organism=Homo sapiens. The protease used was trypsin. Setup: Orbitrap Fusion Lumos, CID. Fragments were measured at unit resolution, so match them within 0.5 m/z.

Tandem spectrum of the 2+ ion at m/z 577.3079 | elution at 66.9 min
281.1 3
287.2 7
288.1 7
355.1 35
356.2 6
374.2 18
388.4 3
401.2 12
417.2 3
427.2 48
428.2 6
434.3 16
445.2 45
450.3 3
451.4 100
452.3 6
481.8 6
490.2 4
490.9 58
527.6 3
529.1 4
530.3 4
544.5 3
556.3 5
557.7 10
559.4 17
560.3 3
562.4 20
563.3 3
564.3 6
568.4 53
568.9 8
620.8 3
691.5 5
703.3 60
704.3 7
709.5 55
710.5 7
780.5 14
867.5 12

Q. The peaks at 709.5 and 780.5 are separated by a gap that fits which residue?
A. Observed difference: 71.0. Matching residue: alanine (A). Residue mass: 71.0.

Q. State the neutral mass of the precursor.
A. 1152.601 Da; that is (m/z − 1.00728) times 2.

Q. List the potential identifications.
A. [Acetyl]-MLSAEEK[TMTpro]
Estimated probability: 98%

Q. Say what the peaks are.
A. 451.4 = y1; 709.5 = y3; 780.5 = y4; 867.5 = y5; 490.9 = y6 2+; 287.2 = b2; 374.2 = b3; 445.2 = b4; 703.3 = b6; 562.4 = y2-H2O; 691.5 = y3-H2O; 427.2 = b4-H2O; 556.3 = b5-H2O; 417.2 = a4; 434.3 = y1-NH3 or y5 2+; 568.4 = precursor-H2O 2+; 428.2 = b4-H2O isotope; 452.3 = y1 isotope; 704.3 = b6 isotope; 710.5 = y3 isotope